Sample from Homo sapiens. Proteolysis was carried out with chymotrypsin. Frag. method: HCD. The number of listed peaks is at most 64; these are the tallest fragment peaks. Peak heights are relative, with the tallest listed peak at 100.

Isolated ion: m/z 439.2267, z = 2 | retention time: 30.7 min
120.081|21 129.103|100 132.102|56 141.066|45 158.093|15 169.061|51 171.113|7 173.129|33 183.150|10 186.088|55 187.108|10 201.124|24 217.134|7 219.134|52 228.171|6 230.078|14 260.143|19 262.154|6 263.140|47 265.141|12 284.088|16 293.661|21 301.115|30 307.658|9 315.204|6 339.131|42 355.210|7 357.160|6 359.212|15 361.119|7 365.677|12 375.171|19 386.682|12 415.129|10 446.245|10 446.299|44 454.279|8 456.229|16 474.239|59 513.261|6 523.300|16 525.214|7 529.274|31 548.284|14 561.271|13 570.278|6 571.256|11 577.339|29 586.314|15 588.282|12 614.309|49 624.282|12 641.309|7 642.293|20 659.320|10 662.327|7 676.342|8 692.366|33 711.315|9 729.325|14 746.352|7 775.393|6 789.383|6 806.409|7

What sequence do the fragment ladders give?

Precursor (2+) at m/z 439.2267: neutral mass 876.439 Da.

From a start of water plus a proton (19.018), the y ions read from the C-terminal end:
y1 132.102: +113.084 = L/I
y2 219.134: +87.032 = S
y4 446.299: +227.165 = a gap that may be K + V (this step gives no order)
y5 577.339: +131.040 = M
y6 692.366: +115.027 = D
y7 806.409: +114.043 = N
From the final y ion to the whole peptide (MH+): 71.04 = A

Series: b; read from: N-terminus; start: a proton (1.007):
b2 186.088: +185.081 = a gap that may be A + N, or G + Q (this step gives no order)
b3 301.115: +115.027 = D
b 659.320: +358.205 = an unresolved gap
b 746.352: +87.032 = S
From: last b ion; to: whole peptide (MH+ - H2O); difference: 113.08 = L/I

Reading, N- to C-terminus: ANDM(227.165 Da)SL (unresolved stretches are given as masses). Read L as L or I.

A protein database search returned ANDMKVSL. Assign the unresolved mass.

227.165: KV, 227.163 by calculation
Whole peptide: calculated 876.438 Da, measured 876.439.

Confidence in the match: high, 99%
Peak annotations: y1 (132.102), y2 (219.134), y4 (446.299), y5 (577.339), y6 (692.366), y7 (806.409), b2 (186.088), b3 (301.115), b6 (659.320), b7 (746.352), y2-H2O (201.124), y7-NH3 (789.383), b2-NH3 (169.061), b3-NH3 (284.088), b4-NH3 (415.129), b6-H2O (641.309), b6-NH3 (642.293), b7-NH3 (729.325), a2 (158.093), int(KVS) (315.204), int(MKV) (359.212), int(NDM) (361.119), int(DMK) (375.171), int(MKVS) (446.245), int(DMKV) (474.239)